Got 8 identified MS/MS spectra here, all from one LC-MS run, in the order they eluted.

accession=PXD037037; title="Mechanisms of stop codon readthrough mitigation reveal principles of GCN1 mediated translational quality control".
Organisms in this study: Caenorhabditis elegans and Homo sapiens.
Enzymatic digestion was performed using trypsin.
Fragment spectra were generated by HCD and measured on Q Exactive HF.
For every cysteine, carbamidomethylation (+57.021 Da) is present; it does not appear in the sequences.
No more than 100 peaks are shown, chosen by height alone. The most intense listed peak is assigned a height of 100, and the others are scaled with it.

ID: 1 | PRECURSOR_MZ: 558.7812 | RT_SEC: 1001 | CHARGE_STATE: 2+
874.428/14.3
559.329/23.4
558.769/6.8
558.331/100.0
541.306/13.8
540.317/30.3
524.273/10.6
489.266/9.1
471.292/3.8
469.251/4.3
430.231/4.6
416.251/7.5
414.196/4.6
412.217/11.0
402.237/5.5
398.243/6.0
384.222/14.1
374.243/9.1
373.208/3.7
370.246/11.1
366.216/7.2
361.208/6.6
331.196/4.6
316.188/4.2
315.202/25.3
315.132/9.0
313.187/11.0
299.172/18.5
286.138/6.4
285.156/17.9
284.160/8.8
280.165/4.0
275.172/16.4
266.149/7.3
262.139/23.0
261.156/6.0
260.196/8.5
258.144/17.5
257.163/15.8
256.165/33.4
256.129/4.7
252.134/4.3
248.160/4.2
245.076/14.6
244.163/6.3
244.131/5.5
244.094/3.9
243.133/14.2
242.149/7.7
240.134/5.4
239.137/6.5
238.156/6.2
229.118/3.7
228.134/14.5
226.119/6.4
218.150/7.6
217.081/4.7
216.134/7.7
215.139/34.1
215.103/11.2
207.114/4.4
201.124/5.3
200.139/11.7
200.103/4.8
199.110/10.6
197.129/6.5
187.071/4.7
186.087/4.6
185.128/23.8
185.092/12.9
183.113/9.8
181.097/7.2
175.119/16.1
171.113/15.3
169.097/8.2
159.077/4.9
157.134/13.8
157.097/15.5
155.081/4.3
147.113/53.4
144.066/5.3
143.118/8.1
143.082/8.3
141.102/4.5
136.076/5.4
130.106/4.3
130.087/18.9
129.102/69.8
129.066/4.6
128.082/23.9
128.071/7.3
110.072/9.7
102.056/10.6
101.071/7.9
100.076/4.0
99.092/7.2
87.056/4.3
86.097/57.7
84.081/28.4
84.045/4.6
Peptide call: LESNQETPAK, near certain
PTMs: none
Matched intensity: 31%
Measured neutral mass: 1115.548 Da
Assignments: 129.102 = y1-H2O | 86.097 = imm. L/I | 147.113 = y1 | 215.139 = a2 | 84.081 = imm. K-NH3 | 315.202 = y3 | 130.087 = y1-NH3 | 874.428 = y8 | 243.133 = b2 | 200.139 = y2-H2O | 102.056 = imm. E | 101.071 = imm. Q | 218.150 = y2 | 416.251 = y4 | 398.243 = y4-H2O | 201.124 = y2-NH3 | 84.045 = imm. E-H2O | 130.106 = y1-H2O iso1 | 87.056 = imm. N

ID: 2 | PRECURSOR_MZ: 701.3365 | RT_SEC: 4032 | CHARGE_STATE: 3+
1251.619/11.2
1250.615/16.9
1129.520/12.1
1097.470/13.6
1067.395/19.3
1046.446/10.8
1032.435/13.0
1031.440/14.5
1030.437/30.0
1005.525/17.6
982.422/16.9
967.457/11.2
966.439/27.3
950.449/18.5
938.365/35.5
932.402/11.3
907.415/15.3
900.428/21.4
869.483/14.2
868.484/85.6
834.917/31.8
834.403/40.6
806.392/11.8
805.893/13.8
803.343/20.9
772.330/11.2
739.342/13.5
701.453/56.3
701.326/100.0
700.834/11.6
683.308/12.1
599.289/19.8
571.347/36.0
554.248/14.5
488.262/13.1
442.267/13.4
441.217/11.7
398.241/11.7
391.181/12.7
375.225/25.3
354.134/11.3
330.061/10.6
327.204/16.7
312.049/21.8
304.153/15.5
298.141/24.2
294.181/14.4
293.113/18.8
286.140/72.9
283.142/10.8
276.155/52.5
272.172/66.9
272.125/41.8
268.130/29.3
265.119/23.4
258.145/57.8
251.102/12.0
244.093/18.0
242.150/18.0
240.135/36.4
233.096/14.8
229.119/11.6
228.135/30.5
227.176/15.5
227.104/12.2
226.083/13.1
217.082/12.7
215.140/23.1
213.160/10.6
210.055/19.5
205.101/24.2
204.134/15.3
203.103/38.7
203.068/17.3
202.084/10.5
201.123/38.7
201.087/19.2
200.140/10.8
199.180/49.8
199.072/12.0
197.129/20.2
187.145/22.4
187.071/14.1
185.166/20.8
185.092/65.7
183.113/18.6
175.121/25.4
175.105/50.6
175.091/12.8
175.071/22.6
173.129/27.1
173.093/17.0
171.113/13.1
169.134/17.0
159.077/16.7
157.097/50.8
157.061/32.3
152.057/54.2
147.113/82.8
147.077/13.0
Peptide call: TTTMGSTTANMHPAEPVVEK, near certain
PTMs: none
Matched intensity: 31%
Measured neutral mass: 2100.988 Da
Assignments: 868.484 = y8 | 147.113 = y1 | 286.140 = b3-H2O | 185.092 = b2-H2O | 258.145 = y2-H2O | 276.155 = y2 | 175.105 = a2 | 834.403 = y16++ | 203.103 = b2 | 571.347 = y5 | 375.225 = y3 | 298.141 = internal PAE | 950.449 = y18++ | 1005.525 = y9 | 1250.615 = y11 | 304.153 = b3 | 869.483 = y8 iso1 | 805.893 = y15++ | 1097.470 = b11 | 806.392 = y15++ iso1 | 1251.619 = y11 iso1

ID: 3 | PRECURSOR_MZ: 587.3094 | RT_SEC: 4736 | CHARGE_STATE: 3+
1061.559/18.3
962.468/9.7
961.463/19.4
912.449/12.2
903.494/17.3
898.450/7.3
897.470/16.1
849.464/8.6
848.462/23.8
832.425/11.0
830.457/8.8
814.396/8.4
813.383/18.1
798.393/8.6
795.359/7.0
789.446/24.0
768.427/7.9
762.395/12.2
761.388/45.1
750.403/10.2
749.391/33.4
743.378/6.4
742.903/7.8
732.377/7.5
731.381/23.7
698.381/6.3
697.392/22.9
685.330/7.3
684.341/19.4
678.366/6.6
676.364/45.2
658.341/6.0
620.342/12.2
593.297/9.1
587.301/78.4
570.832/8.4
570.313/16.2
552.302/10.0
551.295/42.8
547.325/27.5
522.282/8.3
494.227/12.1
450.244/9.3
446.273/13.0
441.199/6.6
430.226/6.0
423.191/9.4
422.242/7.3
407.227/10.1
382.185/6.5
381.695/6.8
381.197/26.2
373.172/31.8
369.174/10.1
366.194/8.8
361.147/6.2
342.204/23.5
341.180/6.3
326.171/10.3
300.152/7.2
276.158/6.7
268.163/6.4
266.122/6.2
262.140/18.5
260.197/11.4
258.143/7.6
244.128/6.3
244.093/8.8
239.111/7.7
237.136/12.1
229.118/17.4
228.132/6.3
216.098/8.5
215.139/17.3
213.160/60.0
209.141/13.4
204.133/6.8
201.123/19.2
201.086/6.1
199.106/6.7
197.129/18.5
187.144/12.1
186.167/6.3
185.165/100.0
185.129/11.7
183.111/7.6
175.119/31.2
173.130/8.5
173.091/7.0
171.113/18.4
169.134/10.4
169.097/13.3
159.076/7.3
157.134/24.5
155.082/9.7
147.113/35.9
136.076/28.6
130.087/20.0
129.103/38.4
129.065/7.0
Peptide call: AIQHTPTVVENYM[Oxidation]LK, near certain
PTMs: oxidation on M13
Matched intensity: 27%
Measured neutral mass: 1758.906 Da
Assignments: 551.295 = b5 | 129.103 = y1-H2O | 147.113 = y1 | 749.391 = b7 | 136.076 = imm. Y | 157.134 = a2 | 848.462 = b8 | 731.381 = b7-H2O | 130.087 = y1-NH3 | 684.341 = y5 | 813.383 = y6 | 620.342 = y5-CH4SO | 912.449 = y7 | 185.129 = b2 | 260.197 = y2 | 407.227 = y3 | 552.302 = b5 iso1 | 450.244 = b4 | 366.194 = b7-H2O++ | 830.457 = b8-H2O | 798.393 = b14-H2O++ | 849.464 = b8 iso1 | 795.359 = y6-H2O

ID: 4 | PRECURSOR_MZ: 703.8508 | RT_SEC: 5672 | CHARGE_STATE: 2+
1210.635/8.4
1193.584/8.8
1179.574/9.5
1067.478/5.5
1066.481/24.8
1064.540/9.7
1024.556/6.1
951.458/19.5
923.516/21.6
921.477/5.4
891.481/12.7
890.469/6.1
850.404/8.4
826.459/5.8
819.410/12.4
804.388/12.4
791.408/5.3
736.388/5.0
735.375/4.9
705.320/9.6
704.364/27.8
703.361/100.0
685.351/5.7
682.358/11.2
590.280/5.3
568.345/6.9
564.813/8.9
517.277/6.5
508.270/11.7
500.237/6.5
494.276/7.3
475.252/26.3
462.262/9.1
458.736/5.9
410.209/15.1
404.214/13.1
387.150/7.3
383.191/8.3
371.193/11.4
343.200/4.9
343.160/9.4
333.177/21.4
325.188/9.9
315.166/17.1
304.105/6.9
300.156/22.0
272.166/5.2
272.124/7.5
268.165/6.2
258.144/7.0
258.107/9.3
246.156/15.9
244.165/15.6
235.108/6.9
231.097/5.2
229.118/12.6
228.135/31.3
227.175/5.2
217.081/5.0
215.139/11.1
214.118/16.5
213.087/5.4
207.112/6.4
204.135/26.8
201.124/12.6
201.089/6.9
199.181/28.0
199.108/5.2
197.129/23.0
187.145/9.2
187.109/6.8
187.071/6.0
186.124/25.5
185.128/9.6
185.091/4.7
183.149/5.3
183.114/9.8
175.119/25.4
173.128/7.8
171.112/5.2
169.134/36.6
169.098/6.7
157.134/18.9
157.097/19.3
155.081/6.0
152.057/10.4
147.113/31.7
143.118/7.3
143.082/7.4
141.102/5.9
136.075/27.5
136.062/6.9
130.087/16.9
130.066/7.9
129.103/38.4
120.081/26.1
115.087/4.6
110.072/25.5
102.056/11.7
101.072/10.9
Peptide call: NVEITGFEGEGVR, near certain
PTMs: none
Matched intensity: 14%
Measured neutral mass: 1405.687 Da
Assignments: 120.081 = imm. F | 186.124 = a2 | 175.119 = y1 | 951.458 = y9 | 315.166 = a3 | 214.118 = b2 | 102.056 = imm. E | 1064.540 = y10 | 343.160 = b3 | 1193.584 = y11 | 850.404 = y8 | 517.277 = y5

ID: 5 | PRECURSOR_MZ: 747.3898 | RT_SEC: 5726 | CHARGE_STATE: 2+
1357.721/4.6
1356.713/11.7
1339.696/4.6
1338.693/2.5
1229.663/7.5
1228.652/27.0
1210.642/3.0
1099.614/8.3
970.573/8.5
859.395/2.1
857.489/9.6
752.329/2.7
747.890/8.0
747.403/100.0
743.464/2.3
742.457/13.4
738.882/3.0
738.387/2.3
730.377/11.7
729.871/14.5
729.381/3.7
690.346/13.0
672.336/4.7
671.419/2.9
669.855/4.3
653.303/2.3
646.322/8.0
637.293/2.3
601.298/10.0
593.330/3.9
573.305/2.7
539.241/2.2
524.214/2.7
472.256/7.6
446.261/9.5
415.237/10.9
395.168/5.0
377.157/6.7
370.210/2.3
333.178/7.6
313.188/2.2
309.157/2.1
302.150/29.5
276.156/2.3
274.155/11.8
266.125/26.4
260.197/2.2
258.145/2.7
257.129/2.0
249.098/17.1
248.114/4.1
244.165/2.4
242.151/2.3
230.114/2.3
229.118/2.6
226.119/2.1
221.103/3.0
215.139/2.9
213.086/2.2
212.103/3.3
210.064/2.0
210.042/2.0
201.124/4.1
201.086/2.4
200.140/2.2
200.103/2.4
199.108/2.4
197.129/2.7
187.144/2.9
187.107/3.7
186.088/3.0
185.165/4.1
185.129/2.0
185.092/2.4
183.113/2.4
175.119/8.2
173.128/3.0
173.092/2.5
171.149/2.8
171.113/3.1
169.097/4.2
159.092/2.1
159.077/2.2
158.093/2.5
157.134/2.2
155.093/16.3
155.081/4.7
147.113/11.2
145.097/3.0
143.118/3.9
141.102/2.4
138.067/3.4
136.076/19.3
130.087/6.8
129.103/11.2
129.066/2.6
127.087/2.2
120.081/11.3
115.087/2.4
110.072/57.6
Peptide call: HQEELDALRAQLA, near certain
PTMs: none
Matched intensity: 35%
Measured neutral mass: 1492.765 Da
Assignments: 110.072 = imm. H | 1228.652 = y11 | 266.125 = b2 | 249.098 = b2-NH3 | 742.457 = y7 | 1356.713 = y12 | 857.489 = y8 | 970.573 = y9 | 1099.614 = y10 | 646.322 = b11++ | 1229.663 = y11 iso1 | 377.157 = b3-H2O | 395.168 = b3 | 1357.721 = y12 iso1 | 1339.696 = y12-NH3 | 669.855 = y12-H2O++ | 248.114 = b2-H2O | 1210.642 = y11-H2O | 738.882 = parent-NH3++ | 671.419 = y6 | 524.214 = b4 | 752.329 = b6 | 1338.693 = y12-H2O | 637.293 = b5 | 743.464 = y7 iso1 | 738.387 = parent-H2O++ | 313.188 = y3-H2O | 185.129 = y2-H2O

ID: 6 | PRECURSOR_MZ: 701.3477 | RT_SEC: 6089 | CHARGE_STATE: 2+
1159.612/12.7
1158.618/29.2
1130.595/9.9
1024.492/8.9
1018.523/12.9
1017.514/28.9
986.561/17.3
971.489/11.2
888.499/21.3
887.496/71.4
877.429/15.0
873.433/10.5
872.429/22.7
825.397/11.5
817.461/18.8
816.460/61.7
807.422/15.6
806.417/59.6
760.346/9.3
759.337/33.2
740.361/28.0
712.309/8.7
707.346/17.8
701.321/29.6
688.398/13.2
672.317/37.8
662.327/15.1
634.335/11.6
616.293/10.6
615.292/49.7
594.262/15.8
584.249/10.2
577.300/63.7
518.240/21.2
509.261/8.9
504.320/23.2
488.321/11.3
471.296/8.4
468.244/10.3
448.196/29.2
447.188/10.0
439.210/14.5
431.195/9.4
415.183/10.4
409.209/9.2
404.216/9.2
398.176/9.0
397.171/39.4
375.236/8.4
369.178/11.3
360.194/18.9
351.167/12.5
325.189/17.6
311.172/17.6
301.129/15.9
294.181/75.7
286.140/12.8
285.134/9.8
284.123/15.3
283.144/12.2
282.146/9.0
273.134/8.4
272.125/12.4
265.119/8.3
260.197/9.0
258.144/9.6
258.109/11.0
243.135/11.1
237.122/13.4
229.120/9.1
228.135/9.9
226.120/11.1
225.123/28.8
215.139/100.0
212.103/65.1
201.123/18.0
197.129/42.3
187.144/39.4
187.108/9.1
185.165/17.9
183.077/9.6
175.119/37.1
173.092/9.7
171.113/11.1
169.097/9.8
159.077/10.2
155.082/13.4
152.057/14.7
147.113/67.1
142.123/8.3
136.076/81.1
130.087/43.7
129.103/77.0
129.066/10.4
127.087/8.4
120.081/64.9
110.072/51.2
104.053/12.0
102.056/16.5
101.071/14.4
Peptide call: ITYFHYPADFK, near certain
PTMs: none
Matched intensity: 40%
Measured neutral mass: 1400.681 Da
Assignments: 215.139 = b2 | 136.076 = imm. Y | 129.103 = y1-H2O | 294.181 = y2 | 147.113 = y1 | 120.081 = imm. F | 577.300 = y5 | 110.072 = imm. H | 130.087 = y1-NH3 | 197.129 = b2-H2O | 187.144 = a2 | 448.196 = internal YFH | 740.361 = y6 | 360.194 = b3-H2O | 284.123 = internal PAD | 662.327 = b5 | 877.429 = y7 | 439.210 = y7++ | 634.335 = a5 | 825.397 = b6 | 447.188 = internal YPAD | 431.195 = internal PADF | 409.209 = y3 | 1024.492 = y8
Looks chimeric with: VIGHEGNVPNIVLSGPPGCGK [z=3] - 518.240 = y5 | 615.292 = y6 | 672.317 = y7 | 707.346 = b7 | 806.417 = b8 | 872.429 = y9 | 1017.514 = b10 | 1130.595 = b11

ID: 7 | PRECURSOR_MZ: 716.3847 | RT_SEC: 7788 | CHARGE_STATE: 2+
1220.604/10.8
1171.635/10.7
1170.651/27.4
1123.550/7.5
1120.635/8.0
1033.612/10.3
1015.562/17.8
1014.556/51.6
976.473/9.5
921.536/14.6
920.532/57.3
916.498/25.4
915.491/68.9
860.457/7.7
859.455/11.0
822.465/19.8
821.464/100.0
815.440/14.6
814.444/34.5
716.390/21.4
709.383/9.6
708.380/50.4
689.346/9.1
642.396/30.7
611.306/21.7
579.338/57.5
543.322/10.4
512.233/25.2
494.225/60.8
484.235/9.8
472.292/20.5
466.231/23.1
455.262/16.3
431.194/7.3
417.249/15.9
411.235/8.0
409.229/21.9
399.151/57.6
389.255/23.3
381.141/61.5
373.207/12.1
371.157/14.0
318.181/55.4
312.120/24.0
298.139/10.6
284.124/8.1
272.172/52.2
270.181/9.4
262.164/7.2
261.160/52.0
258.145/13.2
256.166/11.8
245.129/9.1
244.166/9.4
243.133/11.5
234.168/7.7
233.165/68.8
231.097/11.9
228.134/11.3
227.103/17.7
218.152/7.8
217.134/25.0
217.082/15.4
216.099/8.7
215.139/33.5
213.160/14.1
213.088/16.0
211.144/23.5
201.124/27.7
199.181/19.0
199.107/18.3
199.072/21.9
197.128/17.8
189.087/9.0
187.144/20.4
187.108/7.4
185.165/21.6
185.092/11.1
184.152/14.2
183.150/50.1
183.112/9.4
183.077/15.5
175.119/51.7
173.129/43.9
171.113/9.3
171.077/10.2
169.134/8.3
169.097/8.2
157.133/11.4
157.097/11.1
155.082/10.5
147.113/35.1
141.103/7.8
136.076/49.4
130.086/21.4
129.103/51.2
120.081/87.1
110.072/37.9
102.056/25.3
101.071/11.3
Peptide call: [Gln->pyro-Glu]-QAESLVLEGLHPR, near certain
PTMs: cyclisation to pyroglutamate on the N-terminus
Matched intensity: 35%
Measured neutral mass: 1430.755 Da
Assignments: 821.464 = y7 | 381.141 = b4-H2O | 494.225 = b5-H2O | 399.151 = b4 | 579.338 = y5 | 920.532 = y8 | 272.172 = y2 | 175.119 = y1 | 708.380 = y6 | 110.072 = imm. H | 102.056 = imm. E | 512.233 = b5 | 312.120 = b3 | 409.229 = y3 | 611.306 = b6 | 822.465 = y7 iso1 | 183.077 = b2 | 921.536 = y8 iso1 | 371.157 = a4 | 101.071 = imm. Q | 155.082 = a2 | 1033.612 = y9 | 709.383 = y6 iso1 | 284.124 = a3 | 411.235 = y7++ | 1120.635 = y10

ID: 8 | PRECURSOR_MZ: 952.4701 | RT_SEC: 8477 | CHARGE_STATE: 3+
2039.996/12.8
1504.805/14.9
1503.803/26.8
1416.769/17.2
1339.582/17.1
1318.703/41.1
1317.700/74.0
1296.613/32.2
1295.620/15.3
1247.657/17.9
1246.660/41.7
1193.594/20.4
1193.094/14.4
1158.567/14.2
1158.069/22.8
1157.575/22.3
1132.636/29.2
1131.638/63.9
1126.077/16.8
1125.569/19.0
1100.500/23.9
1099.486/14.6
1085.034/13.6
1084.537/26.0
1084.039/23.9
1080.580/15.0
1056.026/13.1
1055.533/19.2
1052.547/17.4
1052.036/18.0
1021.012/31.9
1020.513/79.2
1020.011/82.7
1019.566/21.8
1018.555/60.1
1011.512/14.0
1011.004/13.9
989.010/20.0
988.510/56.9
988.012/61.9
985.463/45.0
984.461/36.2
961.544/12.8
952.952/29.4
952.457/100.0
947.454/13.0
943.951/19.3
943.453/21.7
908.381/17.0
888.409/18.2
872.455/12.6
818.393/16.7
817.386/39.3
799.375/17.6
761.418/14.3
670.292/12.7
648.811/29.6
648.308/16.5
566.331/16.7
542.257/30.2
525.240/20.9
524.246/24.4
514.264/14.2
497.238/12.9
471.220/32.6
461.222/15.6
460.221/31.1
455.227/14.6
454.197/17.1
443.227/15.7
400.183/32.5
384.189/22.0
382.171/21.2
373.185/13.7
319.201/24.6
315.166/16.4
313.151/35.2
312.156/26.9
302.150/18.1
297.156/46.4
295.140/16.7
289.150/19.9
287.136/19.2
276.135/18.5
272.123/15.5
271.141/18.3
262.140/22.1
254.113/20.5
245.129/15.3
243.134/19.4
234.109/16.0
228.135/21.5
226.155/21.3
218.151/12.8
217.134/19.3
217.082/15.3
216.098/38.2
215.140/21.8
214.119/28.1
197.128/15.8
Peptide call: SPSQAAFGAPFGSM[Oxidation]SVADLGSLTRLEDK, near certain
PTMs: oxidation on M14
Matched intensity: 67%
Measured neutral mass: 2854.388 Da
Assignments: 1020.011 = y19++ | 1020.513 = y19++ iso1 | 1317.700 = y12 | 1131.638 = y10 | 988.012 = y19-CH4SO++ | 1018.555 = y9 | 988.510 = y19-CH4SO++ iso1 | 1246.660 = y11 | 1318.703 = y12 iso1 | 817.386 = b9 | 216.098 = internal SQ | 313.151 = internal PSQ | 471.220 = b5 | 400.183 = b4 | 1021.012 = y19++ iso2 | 542.257 = b6 | 1132.636 = y10 iso1 | 1503.803 = y14 | 1084.537 = y21++ iso1 | 524.246 = b6-H2O | 1084.039 = y21++ | 1158.069 = y22++ iso1 | 1157.575 = y22++ | 262.140 = y2 | 384.189 = internal PSQA | 1019.566 = y9 iso1 | 215.140 = internal LT | 382.171 = b4-H2O | 254.113 = b3-H2O | 1193.594 = y23++ iso1 | 989.010 = y19-CH4SO++ iso2 | 243.134 = internal LE | 217.134 = internal PF-CO | 287.136 = internal SQA | 1055.533 = y20++ | 1125.569 = y22-CH4SO++ | 276.135 = internal AFG | 271.141 = internal QAA | 302.150 = internal PFG | 1052.036 = y21-CH4SO++ | 1247.657 = y11 iso1 | 799.375 = b9-H2O | 1052.547 = y21-CH4SO++ iso1 | 1416.769 = y13 | 454.197 = b5-NH3 | 1126.077 = y22-CH4SO++ iso1 | 818.393 = b9 iso1 | 295.140 = internal PSQ-H2O | 566.331 = y10++ | 197.128 = internal LT-H2O | 443.227 = a5 | 272.123 = b3 | 245.129 = internal PF | 1504.805 = y14 iso1 | 455.227 = internal PSQAA | 1193.094 = y23++ | 761.418 = y6 | 514.264 = a6 | 1158.567 = y22++ iso2 | 1011.512 = y19-H2O++ iso1 | 1011.004 = y19-H2O++ | 373.185 = internal FGAP | 1085.034 = y21++ iso2 | 1056.026 = y20++ iso1 | 961.544 = y8